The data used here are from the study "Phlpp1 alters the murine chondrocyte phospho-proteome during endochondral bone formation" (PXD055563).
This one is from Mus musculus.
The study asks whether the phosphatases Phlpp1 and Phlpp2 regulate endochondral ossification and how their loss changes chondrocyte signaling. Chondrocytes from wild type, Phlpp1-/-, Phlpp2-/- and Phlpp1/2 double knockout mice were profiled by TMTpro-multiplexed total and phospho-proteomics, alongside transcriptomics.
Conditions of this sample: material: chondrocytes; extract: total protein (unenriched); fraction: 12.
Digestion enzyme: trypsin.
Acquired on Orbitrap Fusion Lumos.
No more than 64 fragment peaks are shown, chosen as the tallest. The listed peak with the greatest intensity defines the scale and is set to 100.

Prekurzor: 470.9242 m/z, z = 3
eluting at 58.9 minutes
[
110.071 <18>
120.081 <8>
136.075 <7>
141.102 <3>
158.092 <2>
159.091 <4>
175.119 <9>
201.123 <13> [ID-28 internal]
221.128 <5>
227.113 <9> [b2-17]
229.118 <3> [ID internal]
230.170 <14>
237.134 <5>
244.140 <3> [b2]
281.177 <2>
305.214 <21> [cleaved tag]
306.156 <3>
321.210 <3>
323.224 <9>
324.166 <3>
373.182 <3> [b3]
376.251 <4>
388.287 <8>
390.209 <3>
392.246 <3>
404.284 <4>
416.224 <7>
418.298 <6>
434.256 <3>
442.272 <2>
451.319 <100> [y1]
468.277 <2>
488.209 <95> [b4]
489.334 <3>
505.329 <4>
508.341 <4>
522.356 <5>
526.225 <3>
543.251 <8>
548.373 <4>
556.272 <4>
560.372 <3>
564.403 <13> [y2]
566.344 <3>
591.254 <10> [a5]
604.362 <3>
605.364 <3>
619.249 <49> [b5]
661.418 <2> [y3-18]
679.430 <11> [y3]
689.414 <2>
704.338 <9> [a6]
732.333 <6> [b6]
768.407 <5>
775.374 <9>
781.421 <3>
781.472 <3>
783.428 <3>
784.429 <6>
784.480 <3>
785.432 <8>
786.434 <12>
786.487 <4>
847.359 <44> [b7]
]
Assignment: SREDMIDIK(tmtpro)
How sure: 0.99
PTMs: a TMTpro tag on K9 | Share of listed intensity explained: 62% | Backbone bonds with an ion: 7 of 8 | Source protein: Ras-related protein Rab-6A (Rab6a, P35279) | Taxon: Mus musculus